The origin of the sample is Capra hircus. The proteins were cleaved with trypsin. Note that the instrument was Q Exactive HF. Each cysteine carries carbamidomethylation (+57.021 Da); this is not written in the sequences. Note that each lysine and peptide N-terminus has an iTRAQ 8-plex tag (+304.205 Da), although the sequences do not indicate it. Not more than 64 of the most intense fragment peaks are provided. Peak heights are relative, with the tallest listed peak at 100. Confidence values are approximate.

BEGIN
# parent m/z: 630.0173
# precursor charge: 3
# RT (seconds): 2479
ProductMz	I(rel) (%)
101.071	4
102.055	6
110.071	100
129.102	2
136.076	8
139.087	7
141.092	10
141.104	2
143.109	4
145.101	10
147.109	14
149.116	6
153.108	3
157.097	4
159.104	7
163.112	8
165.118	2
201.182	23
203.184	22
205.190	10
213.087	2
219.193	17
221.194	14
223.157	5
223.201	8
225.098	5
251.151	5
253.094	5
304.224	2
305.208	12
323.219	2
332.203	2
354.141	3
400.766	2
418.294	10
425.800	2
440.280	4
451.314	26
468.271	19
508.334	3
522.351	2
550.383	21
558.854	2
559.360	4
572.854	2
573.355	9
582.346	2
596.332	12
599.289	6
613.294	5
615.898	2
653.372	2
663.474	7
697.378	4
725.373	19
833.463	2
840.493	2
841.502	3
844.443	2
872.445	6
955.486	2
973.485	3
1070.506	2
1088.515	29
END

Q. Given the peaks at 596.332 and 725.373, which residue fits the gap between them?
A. Gap 129.041: glutamate (E), residue mass 129.043.

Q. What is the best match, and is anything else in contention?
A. YQEFTDHLVK (very high)

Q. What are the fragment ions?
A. 101.071 Imm-Q, 102.055 Imm-E, 110.071 Imm-H, 136.076 Imm-Y, 225.098 DH-CO internal, 251.151 HL internal, 253.094 DH internal, 354.141 TDH internal, 400.766 y4^2, 440.280 a1, 451.314 y1, 468.271 b1, 550.383 y2, 582.346 y7^2, 596.332 b2, 613.294 b7^2, 663.474 y3, 697.378 a3, 725.373 b3, 844.443 a4, 872.445 b4, 955.486 b5-H2O, 973.485 b5, 1070.506 b6-H2O, 1088.515 b6

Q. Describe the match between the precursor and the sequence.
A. That is an error of -2.7 ppm, since the calculated m/z is 630.0190.

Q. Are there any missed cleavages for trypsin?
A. No missed cleavages.

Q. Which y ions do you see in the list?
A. y1, y2, y3, y4 and y7.